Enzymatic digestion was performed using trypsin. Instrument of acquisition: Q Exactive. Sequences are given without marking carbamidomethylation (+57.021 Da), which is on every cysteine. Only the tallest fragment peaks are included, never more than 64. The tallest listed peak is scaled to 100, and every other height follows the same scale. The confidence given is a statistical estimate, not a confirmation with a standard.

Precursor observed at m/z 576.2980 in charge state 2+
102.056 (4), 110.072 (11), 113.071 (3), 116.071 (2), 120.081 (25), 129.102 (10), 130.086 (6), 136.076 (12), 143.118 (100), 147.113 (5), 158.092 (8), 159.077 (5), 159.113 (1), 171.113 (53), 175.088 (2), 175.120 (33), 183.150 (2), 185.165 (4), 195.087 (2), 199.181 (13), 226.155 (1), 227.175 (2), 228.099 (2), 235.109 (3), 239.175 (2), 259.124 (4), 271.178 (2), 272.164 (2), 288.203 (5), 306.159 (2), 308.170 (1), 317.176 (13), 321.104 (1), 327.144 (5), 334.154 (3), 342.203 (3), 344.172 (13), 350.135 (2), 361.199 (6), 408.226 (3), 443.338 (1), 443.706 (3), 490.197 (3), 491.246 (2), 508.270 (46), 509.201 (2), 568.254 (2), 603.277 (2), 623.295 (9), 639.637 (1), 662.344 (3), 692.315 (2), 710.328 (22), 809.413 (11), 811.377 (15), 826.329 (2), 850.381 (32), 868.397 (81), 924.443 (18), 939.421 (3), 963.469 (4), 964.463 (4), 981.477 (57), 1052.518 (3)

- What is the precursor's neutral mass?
  That works out to 1150.581 Da: (m/z − 1.00728) × 2.

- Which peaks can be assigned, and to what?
  120.081,imm. F
143.118,a2
158.092,y1-NH3
159.077,internal GT
171.113,b2
175.120,y1
272.164,internal LGT
306.159,internal FW-CO
334.154,internal FW
344.172,y2-NH3
350.135,internal SDF
361.199,y2
491.246,y8^2
508.270,y3
623.295,y4
692.315,y5-H2O
710.328,y5
811.377,y6
850.381,y7-H2O
868.397,y7
963.469,y8-H2O
964.463,y8-NH3
981.477,y8

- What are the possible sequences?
  AVLGTSDFWR
Certainty: 0.99
Not ruled out: none in contention

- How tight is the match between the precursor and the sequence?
  Calculated m/z: 576.2958; error: +3.8 ppm.

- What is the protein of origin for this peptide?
  Peptidyl-tRNA hydrolase (pth, A0AA87NPC2, Treponema medium), residues 122 to 131.

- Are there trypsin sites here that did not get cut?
  Count: 0.

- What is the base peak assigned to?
  The peak at m/z 143.118 comes from a2, that is, the first 2 residues (AV), charge 1+, minus CO.